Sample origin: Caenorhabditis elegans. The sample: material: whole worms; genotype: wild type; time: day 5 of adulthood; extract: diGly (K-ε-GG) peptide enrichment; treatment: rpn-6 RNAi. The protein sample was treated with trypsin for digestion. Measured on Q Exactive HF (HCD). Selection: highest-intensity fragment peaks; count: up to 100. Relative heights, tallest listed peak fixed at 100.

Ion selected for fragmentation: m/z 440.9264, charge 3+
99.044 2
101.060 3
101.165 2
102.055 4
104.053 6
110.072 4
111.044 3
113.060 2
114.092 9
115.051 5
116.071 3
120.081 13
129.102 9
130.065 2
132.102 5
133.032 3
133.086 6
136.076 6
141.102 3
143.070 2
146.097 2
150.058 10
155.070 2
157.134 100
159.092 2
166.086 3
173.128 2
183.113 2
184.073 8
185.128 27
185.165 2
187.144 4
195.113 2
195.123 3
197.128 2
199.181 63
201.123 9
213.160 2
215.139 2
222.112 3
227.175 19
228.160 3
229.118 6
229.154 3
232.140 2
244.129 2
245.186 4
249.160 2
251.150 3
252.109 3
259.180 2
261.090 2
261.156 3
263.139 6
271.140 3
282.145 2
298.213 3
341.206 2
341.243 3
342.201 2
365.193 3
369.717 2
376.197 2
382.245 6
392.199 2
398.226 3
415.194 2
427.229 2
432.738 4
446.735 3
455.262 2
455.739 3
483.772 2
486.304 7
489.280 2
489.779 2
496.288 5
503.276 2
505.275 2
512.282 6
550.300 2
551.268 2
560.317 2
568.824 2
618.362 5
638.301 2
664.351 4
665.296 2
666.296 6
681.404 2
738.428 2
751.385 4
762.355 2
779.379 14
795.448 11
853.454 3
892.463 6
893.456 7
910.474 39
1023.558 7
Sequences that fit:
* AIIIDGK(gg)NHLL (confidence 0.99)
Error: +0.9 ppm | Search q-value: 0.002 | Protein match: Large ribosomal subunit protein uL13 (rpl-13A, Q27389) | Residues: 7-17 | Organism: Caenorhabditis elegans | Peptide ends: one end was not made by the enzyme
Peaks accounted for:
132.10,y1
245.19,y2
382.25,y3
496.29,y4
738.43,y5
369.72,y5^2
795.45,y6
398.23,y6^2
910.47,y7
455.74,y7^2
1023.56,y8
512.28,y8^2
568.82,y9^2
185.13,b2
298.21,b3
114.09,y1-H2O
227.18,y2-H2O
892.46,y7-H2O
446.74,y7-H2O^2
503.28,y8-H2O^2
560.32,y9-NH3^2
157.13,a2
201.12,int. ID-CO
229.12,int. ID
251.15,int. HL
252.11,int. NH
342.20,int. IID
365.19,int. NHL
415.19,int. DGK(gg)
551.27,int. GK(gg)NH
110.07,imm H